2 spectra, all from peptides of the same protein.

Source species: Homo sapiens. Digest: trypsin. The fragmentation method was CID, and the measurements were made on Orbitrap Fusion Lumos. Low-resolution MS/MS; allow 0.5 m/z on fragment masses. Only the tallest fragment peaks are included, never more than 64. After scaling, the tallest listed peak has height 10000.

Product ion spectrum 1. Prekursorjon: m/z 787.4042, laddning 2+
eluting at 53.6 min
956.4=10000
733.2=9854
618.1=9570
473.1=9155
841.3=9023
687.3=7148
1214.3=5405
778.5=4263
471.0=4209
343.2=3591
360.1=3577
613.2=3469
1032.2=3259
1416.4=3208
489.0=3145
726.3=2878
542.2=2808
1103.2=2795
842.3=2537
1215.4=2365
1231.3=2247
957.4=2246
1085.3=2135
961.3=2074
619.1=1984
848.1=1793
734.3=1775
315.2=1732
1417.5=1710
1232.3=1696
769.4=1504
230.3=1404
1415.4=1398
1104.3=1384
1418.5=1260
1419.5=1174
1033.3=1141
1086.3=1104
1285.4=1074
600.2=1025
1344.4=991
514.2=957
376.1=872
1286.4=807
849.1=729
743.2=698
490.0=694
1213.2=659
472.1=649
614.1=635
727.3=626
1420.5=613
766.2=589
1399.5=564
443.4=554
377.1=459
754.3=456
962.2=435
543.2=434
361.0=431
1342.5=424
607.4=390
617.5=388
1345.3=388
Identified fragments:
m/z 360.1: y4
m/z 489.0: y5 +E
m/z 618.1: y6 +E
m/z 733.2: y7 +D
m/z 848.1: y8 +D
m/z 961.3: y9 +L
m/z 1032.2: y10 +A
m/z 1103.2: y11 +A
m/z 1231.3: y12 +Q
m/z 343.2: b1 +(+229.16)-L
m/z 471.0: b2 +Q
m/z 542.2: b3 +A
m/z 613.2: b4 +A
m/z 726.3: b5 +L
m/z 841.3: b6 +D
m/z 956.4: b7 +D
m/z 1214.3: b9 +EE
m/z 1285.4: b10 +A
m/z 1342.5: b11 +G
m/z 1399.5: b12 +G
m/z 600.2: y6-H2O
m/z 1213.2: y12-H2O
m/z 315.2: a1
m/z 443.4: a2
m/z 514.2: a3
m/z 1085.3: b8 or y11-H2O
m/z 778.5: prec-H2O 2+
m/z 361.0: y4 iso1
m/z 490.0: y5 iso1
m/z 543.2: b3 iso1
m/z 614.1: b4 iso1
m/z 619.1: y6 iso1
m/z 727.3: b5 iso1
m/z 734.3: y7 iso1
m/z 842.3: b6 iso1
m/z 849.1: y8 iso1
m/z 957.4: b7 iso1
m/z 962.2: y9 iso1
m/z 1033.3: y10 iso1
m/z 1104.3: y11 iso1
m/z 1215.4: b9 iso1
m/z 1232.3: y12 iso1
m/z 1286.4: b10 iso1
First choice: (+229.16)-LQAALDDEEAGGR
Reliability: firm, 99%

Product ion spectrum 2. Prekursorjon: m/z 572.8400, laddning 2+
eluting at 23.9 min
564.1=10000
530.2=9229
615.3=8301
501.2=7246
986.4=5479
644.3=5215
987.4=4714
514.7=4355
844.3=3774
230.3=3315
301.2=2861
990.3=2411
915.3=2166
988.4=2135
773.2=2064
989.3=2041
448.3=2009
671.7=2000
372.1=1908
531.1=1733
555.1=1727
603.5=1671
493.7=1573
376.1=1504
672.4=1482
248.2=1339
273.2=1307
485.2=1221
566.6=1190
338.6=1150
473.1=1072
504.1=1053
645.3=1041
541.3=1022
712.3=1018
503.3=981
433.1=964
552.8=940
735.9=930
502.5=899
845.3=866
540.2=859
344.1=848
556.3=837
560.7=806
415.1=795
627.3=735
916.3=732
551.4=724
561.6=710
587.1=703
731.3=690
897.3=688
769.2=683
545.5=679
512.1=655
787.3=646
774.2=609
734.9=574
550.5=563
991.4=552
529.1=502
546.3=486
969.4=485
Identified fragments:
m/z 376.1: y1 +K(+229.16)
m/z 433.1: y2 +G
m/z 530.2: y3 +P
m/z 644.3: y4 +N
m/z 773.2: y5 +E
m/z 844.3: y6 +A
m/z 301.2: b1 +(+229.16)-A
m/z 372.1: b2 +A
m/z 501.2: b3 +E
m/z 615.3: b4 +N
m/z 712.3: b5 +P
m/z 769.2: b6 +G
m/z 415.1: y2-H2O
m/z 512.1: y3-H2O
m/z 627.3: y4-NH3
m/z 273.2: a1
m/z 344.1: a2
m/z 473.1: a3
m/z 587.1: a4
m/z 564.1: prec-H2O 2+
m/z 531.1: y3 iso1
m/z 645.3: y4 iso1
m/z 774.2: y5 iso1
m/z 845.3: y6 iso1
First choice: (+229.16)-AAENPGK(+229.16)
Reliability: firm, 99%

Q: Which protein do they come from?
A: Heterogeneous nuclear ribonucleoprotein U (HNRNPU, Q00839).

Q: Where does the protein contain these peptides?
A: LQAALDDEEAGGR (38-50), AAENPGK (518-524).

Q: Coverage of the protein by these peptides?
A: 2% of the sequence (20 out of 825 residues).